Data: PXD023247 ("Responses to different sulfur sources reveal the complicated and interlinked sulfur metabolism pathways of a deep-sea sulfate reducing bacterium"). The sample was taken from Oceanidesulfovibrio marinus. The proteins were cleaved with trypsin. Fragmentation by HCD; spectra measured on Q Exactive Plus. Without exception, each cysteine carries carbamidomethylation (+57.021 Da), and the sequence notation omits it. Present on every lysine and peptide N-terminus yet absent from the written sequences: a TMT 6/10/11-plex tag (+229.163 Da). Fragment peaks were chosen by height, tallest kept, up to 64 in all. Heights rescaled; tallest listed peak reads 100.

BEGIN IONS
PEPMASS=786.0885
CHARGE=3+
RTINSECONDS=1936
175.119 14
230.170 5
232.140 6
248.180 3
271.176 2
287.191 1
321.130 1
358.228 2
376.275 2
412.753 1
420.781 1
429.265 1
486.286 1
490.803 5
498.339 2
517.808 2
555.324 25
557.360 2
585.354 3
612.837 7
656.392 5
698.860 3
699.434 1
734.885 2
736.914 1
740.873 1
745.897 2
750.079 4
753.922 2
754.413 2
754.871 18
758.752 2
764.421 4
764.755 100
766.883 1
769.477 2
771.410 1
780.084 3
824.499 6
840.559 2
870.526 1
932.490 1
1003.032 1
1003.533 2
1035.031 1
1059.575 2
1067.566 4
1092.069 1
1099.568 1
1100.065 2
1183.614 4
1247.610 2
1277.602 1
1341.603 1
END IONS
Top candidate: GAAGVALTM(ox)DDERPQTPLIR, confident
Theoretical neutral mass: 2355.2419 Da
Backbone bonds with an ion: 15 of 19
Assigned peaks: y1 175.119; intact tag 230.170; y2-NH3 271.176; b1 287.191; b2 358.228; y7^2+ 412.753; b3 429.265; b4 486.286; y8^2+ 490.803; y4 498.339; y9^2+ 555.324; a5 557.360; b5 585.354; y10^2+ 612.837; b6 656.392; precursor-CH4SO^3+ 764.755; b13^2+ 766.883; b7 769.477; precursor-H2O^3+ 780.084; y7 824.499; b8 870.526; b18^2+ 1035.031; b11-CH4SO 1183.614; b11 1247.610